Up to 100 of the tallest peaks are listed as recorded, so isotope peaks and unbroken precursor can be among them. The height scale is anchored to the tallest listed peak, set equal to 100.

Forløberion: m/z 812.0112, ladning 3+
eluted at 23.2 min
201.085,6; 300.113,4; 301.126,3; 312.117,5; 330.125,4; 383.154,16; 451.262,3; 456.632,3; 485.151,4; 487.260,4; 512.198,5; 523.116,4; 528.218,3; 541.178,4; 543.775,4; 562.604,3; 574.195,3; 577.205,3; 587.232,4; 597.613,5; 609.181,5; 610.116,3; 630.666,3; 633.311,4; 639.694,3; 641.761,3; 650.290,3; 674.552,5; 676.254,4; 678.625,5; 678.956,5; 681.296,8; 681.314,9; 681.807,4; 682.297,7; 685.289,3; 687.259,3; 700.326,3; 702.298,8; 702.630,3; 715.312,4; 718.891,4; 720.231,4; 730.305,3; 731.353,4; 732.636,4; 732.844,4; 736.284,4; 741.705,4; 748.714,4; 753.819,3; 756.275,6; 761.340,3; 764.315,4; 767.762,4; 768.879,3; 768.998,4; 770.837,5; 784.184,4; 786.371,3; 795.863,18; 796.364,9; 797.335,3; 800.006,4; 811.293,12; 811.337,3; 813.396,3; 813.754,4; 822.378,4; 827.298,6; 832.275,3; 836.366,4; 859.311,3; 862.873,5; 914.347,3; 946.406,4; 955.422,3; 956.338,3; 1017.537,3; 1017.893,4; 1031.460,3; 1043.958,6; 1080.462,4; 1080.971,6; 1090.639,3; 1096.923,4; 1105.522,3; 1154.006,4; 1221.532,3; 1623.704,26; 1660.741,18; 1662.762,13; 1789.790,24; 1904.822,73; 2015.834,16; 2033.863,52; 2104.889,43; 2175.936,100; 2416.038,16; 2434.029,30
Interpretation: EEAAEDEAEVEEEDEDKDKPK
Confidence: high
Close rivals: none close
PTMs: none
Chemical formula: C98H152N24O48
Precursor mass error: -3.0 ppm
Measured neutral mass: 2433.012 Da
Annotated peaks:
* 681.314 = y11²⁺
* 1660.741 = y14
* 1789.790 = y15
* 1904.822 = y16
* 2033.863 = y17
* 2104.889 = y18
* 2175.936 = y19
* 768.998 = y20³⁺
* 330.125 = b3
* 822.378 = y14-NH3²⁺
* 2015.834 = y17-H2O
* 1043.958 = y18-H2O²⁺
* 312.117 = b3-H2O
* 383.154 = b4-H2O
* 512.198 = b5-H2O
* 756.275 = b7-H2O
* 827.298 = b8-H2O
* 956.338 = b9-H2O
* 2434.029 = p
* 201.085 = internal-EA

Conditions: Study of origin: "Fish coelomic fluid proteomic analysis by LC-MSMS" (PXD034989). The proteins underwent trypsin digestion. The mass spectrometer was timsTOF Pro.